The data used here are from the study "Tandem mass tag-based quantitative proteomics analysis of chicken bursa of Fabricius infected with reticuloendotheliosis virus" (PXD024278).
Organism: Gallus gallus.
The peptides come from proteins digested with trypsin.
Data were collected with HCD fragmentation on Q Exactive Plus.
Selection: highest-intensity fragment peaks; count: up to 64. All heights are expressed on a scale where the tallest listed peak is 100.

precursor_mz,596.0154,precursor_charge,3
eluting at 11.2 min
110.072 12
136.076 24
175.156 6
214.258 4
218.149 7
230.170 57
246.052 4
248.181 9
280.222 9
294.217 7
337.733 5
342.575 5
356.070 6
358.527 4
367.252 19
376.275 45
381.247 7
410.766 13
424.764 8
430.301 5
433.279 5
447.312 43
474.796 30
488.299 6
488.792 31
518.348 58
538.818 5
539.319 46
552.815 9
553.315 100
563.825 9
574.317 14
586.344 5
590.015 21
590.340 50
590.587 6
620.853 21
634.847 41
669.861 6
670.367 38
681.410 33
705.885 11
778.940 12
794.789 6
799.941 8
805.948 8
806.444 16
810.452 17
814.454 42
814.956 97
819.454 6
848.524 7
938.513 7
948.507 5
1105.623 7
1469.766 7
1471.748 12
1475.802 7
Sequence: (+229.16)-K(+229.16)SSSQEYAAK(+229.16) (99%)
Modified residues: a TMT 6/10/11-plex tag on the N-terminus, a TMT 6/10/11-plex tag on K1 and a TMT 6/10/11-plex tag on K10; Elemental formula: C70[13C]12H135N16[15N]3O24; Monoisotopic mass: 1785.0241 Da; Precursor mass error: +0.2 ppm; Bond coverage: 9 of 9; From protein: calcium/calmodulin-dependent protein kinase (CAMK2G, A0A8V0ZB33); Location: 34-43; Taxon: Gallus gallus; Order taken from the database: none
Matched peaks: 136.076 [imm. Y] | 230.170 [whole tag] | 294.217 [b1^2] | 337.733 [b2^2] | 376.275 [y1] | 381.247 [b3^2] | 424.764 [b4^2] | 447.312 [y2] | 488.792 [b5^2] | 518.348 [y3] | 553.315 [b6^2] | 590.015 [precursor-18^3] | 590.340 [precursor-17^3] | 634.847 [b7^2] | 670.367 [b8^2] | 681.410 [y4] | 705.885 [b9^2] | 810.452 [y5] | 848.524 [b4] | 938.513 [y6] | 1105.623 [b6]